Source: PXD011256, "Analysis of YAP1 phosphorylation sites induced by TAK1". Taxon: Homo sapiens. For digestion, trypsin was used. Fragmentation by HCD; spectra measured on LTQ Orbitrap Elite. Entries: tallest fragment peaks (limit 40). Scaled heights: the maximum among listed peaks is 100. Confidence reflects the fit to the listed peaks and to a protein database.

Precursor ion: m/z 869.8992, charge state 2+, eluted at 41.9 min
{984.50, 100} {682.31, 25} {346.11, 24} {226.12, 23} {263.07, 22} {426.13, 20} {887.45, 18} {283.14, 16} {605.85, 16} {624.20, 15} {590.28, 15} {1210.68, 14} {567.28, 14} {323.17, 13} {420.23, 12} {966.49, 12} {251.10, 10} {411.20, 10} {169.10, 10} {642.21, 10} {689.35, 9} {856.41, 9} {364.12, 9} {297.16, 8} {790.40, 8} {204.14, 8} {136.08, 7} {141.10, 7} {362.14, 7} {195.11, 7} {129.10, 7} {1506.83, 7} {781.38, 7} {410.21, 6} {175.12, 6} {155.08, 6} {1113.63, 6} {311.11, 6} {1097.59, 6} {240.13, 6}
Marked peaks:
y10 984.50
internal M(+15.99)DT-H2O 346.11
internal M(+15.99)D 263.07
b3 426.13
y9 887.45
b5-H2O 624.20
y6 590.28
internal PPTVGD 567.28
y10-H2O 966.49
a2 251.10
b5 642.21
y7 689.35
internal M(+15.99)DT 364.12
y8 790.40
y2 204.14
imm. Y 136.08
b3-CH4SO 362.14
internal PP 195.11
y1-H2O 129.10
internal YM(+15.99) 311.11
y11 1097.59
Suggested sequence: DYM(+15.99)DTLPPTVGDDVGK
Est. probability: 98%
PTMs: oxidation on M3
Matched intensity: 62%
Bonds covered: 8 of 15
Protein's organism: Homo sapiens